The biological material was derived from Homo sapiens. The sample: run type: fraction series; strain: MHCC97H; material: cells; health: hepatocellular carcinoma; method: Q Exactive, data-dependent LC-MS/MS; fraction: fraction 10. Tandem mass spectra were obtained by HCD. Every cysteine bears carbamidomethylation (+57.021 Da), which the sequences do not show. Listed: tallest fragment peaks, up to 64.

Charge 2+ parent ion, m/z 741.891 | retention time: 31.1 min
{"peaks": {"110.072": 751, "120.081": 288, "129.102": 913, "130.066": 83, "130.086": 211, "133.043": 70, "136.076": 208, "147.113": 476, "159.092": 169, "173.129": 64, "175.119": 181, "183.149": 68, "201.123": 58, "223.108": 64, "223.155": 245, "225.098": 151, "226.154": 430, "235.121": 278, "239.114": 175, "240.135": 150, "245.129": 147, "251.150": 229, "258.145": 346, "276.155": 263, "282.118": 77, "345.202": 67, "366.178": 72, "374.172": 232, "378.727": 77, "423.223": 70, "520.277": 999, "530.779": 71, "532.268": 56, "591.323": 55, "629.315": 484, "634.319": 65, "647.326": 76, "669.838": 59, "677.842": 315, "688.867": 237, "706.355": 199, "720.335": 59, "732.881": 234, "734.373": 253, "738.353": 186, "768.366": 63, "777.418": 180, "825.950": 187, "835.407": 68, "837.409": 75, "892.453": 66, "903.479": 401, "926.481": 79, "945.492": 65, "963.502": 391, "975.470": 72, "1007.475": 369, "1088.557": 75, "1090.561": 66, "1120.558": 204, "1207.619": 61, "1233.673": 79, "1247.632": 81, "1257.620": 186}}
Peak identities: 110.072: Imm-H, 120.081: Imm-F, 129.102: y1-H2O, 130.086: y1-NH3, 147.113: y1, 159.092: Imm-W, 223.155: int(HI-CO), 226.154: b2, 245.129: int(PF), 251.150: int(HI), 258.145: y2-H2O, 276.155: y2, 345.202: b3-H2O, 366.178: int(HID), 374.172: int(PFE), 423.223: y3, 520.277: y4, 530.779: b9++, 591.323: b5, 629.315: y10++, 677.842: y11++, 706.355: y5, 732.881: precursor-H2O++, 777.418: b7, 892.453: y7, 945.492: b8-H2O, 963.502: b8, 1007.475: y8, 1120.558: y9, 1207.619: b10, 1257.620: y10
Shortlist: {"KPHIDSVWPFEK": 0.99}
Modifications: none
Explained intensity: 69%
Bonds covered: 10 of 11
Protein match: Synaptic vesicle membrane protein VAT-1 homolog (VAT1, Q99536)
Precursor neutral mass: 1481.767 Da